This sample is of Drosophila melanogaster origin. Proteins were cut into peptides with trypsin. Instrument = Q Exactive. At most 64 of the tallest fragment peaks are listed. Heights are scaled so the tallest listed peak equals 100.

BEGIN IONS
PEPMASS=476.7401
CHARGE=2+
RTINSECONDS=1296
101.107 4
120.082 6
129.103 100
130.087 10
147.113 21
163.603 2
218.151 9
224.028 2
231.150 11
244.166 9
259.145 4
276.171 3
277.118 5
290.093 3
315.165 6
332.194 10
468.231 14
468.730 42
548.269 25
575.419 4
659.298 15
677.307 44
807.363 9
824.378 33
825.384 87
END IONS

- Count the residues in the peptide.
  Residue count: 8.

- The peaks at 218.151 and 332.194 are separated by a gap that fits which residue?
  The residue mass of asparagine (N) is 114.043, which matches the gap of 114.043.

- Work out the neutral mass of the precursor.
  Mass (neutral) 951.466 Da, computed as (m/z − 1.00728) × 2.

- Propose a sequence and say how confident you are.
  - KFESENAK - very strong

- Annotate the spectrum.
  101.11 -> a1; 120.08 -> imm(F); 129.10 -> y1-18; 130.09 -> y1-17; 147.11 -> y1; 218.15 -> y2; 259.15 -> b2-17; 276.17 -> b2; 277.12 -> int(FE); 315.17 -> y3-17; 332.19 -> y3; 468.23 -> precursor-17^2; 548.27 -> y5; 659.30 -> y6-18; 677.31 -> y6; 807.36 -> y7-17; 824.38 -> y7

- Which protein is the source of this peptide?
  GH02210p (CG12860, Q6NNX6), residues 117 to 124 (not unique: other genes encoding it, 1).

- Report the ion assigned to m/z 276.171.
  The signal at m/z 276.171 corresponds to b2, namely the first 2 residues (KF), charge 1+.

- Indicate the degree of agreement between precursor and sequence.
  Theory gives m/z 476.7404; the error is then -0.5 ppm.

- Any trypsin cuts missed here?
  1 found, after K1.